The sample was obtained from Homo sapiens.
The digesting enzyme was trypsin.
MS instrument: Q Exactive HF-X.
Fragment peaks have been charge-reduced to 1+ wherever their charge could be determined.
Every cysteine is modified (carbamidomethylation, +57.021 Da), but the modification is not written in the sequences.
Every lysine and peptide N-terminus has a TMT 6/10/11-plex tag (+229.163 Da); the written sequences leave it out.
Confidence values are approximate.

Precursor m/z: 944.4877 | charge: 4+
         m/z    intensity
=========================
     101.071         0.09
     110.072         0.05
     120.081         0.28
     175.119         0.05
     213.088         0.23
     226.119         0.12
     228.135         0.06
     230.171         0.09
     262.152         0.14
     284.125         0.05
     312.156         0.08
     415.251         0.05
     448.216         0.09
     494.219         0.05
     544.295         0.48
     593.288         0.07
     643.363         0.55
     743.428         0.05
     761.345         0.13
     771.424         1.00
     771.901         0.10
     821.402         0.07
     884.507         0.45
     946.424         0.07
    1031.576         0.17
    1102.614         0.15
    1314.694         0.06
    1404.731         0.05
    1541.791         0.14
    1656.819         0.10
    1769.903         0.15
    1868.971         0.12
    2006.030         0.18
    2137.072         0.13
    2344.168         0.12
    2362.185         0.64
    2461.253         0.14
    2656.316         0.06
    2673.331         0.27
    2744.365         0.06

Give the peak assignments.
101.07: immonium Q
110.07: immonium H
120.08: immonium F
175.12: y1
213.09: PD internal
226.12: PQ internal
228.14: VQ internal
230.17: intact tag
262.15: y2
284.13: APD internal
312.16: PDV internal
415.25: b3
448.22: y4
494.22: PQMH internal
544.30: b4
593.29: PQMHV internal
643.36: b5
743.43: a6
761.35: y7
771.42: b6
884.51: b7
946.42: y9
1031.58: b8
1102.61: b9
1314.69: b11
1404.73: y11
1541.79: y12
1656.82: y13
1769.90: b15
1868.97: y15
2006.03: b17
2137.07: y17
2344.17: y19-H2O
2362.19: y19
2461.25: y20
2656.32: y22-NH3
2673.33: y22
2744.37: y23

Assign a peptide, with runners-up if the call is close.
GGAEVQIFAPDVPQMHVIDHTKGQPSEGESR
Match confidence: 99%

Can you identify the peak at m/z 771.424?
The peak at m/z 771.424 belongs to b6, i.e. the first 6 residues (GGAEVQ), charge 1+.

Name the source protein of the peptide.
Glutamine amidotransferase-like class 1 domain-containing protein 3, mitochondrial (GATD3, P0DPI2), residues 73 to 103.

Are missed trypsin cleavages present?
1: after K22.

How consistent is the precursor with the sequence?
The error is +0.4 ppm relative to the theoretical m/z of 944.4873.